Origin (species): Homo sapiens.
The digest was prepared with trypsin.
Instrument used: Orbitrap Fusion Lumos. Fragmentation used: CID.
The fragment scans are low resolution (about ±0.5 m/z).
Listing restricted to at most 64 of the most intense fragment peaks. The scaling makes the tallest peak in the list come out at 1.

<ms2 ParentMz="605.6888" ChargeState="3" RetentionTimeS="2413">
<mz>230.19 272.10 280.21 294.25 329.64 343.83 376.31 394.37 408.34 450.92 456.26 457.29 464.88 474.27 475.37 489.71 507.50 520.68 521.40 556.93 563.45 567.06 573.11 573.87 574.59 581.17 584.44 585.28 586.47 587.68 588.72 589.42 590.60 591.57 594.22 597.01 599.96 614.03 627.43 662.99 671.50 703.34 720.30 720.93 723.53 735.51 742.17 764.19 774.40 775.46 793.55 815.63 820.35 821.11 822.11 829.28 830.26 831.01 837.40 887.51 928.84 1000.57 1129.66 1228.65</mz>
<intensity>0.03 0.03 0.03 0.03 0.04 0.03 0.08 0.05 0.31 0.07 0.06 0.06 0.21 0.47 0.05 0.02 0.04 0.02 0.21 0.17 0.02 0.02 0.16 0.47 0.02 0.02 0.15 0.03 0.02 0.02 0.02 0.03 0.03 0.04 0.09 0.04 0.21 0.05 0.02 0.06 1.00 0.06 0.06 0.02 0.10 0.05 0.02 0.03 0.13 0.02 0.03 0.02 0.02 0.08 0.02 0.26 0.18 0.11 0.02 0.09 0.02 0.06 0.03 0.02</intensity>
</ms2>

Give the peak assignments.
y4 474.27; y5 589.42; y6 703.34; y7 774.40; y8 887.51; y9 1000.57; y10 1129.66; y11 1228.65; b1++ 294.25; b3 815.63; b3++ 408.34; b4 928.84; b4++ 464.88; b5++ 521.40; b7++ 614.03; b8++ 671.50; b9++ 735.51; b10++ 764.19; b11++ 821.11; y2-NH3 272.10; y4-H2O 456.26; y4-NH3 457.29; parent-H2O+++ 599.96; y4 isotope 475.37; y7 isotope 775.46

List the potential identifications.
[TMT6plex]-K[TMT6plex]VEIIANDQGNR 99%

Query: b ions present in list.
b1, b3, b4, b5, b7, b8, b9, b10 and b11.

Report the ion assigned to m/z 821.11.
m/z: 821.11 | Ion: b11++ | Description: the first 11 residues (KVEIIANDQGN), charge 2+